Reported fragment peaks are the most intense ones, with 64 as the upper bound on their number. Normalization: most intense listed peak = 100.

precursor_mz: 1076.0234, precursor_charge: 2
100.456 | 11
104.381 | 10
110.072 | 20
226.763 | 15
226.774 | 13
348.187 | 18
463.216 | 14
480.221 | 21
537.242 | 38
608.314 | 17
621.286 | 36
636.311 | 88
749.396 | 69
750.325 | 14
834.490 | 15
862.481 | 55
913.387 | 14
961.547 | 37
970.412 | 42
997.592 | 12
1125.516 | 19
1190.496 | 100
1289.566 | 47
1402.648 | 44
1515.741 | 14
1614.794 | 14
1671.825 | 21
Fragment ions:
110.072,imm. H
348.187,y3
463.216,y4
480.221,b4
537.242,b5
608.314,a6
621.286,y6
636.311,b6
749.396,b7
750.325,y7
862.481,b8
913.387,y8
961.547,b9
970.412,y9
1190.496,y11
1289.566,y12
1402.648,y13
1515.741,y14
1614.794,y15
1671.825,y16
Proposed peptides:
  NLDHGVLLVGYGYEGTDSNK | very strong
Mods: none; Calculated monoisotopic mass: 2150.0280 Da; Precursor mass error: +2.0 ppm; Intensity explained: 89%; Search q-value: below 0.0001; From protein: Procathepsin L (Ctsl, P06797); Position in protein: 273-292; Protein's organism: Mus musculus; Neutral mass: 2150.032 Da; Order not fixed by the main ion series: N1-H4, G10-Y11, G15-T16, S18-K20

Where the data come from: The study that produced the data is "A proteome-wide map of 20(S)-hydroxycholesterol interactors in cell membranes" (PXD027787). Organism(s): Mus musculus. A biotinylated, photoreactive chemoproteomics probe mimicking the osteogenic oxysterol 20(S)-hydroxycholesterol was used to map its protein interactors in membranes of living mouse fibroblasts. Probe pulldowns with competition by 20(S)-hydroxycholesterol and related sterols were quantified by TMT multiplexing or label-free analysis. Sample conditions: strain: NIH3T3; material: cell lysate; extract: biotinylated 20(S)-hydroxycholesterol probe pulldown. The proteins had been digested by trypsin. The data were collected using HCD fragmentation.